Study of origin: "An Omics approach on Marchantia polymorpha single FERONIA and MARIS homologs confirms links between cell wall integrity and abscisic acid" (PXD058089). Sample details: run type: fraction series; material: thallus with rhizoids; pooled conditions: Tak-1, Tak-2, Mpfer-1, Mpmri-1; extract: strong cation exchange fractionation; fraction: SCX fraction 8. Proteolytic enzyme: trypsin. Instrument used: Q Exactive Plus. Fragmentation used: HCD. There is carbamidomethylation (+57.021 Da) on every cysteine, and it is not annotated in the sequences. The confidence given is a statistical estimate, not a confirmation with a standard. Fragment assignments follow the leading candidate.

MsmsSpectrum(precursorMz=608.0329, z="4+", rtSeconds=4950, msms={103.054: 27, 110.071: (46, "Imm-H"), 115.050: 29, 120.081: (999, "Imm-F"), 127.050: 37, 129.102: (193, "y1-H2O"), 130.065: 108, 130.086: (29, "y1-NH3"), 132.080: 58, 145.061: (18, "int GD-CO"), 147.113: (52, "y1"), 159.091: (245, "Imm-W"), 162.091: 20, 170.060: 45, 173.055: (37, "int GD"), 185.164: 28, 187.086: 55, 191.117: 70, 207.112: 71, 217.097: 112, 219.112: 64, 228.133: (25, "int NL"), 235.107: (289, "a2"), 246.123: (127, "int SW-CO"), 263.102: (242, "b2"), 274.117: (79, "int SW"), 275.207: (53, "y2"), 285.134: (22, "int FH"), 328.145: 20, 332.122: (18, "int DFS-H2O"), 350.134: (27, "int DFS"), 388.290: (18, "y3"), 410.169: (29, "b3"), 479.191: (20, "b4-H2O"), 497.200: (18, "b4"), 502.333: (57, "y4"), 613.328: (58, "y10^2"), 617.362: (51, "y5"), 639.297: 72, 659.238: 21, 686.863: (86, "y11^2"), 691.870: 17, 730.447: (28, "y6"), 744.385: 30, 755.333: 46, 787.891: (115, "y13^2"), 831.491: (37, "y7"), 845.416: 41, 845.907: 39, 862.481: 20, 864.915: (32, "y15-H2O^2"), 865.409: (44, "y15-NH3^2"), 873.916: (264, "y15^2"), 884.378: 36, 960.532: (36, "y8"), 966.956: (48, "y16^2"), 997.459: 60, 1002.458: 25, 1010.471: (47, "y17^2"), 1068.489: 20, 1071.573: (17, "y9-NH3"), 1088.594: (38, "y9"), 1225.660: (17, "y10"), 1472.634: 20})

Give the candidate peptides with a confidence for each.
FDFSWGDSDFHQETLDNLKK 99%

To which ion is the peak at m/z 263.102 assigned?
It is b2 at m/z 263.102: the first 2 residues (FD), charge 1+.

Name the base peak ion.
That peak, m/z 120.081, is Imm-F: the immonium ion of phenylalanine.

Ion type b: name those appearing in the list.
b2, b3 and b4.

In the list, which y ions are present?
y1, y2, y3, y4, y5, y6, y7, y8, y9, y10, y11, y13, y15, y16 and y17.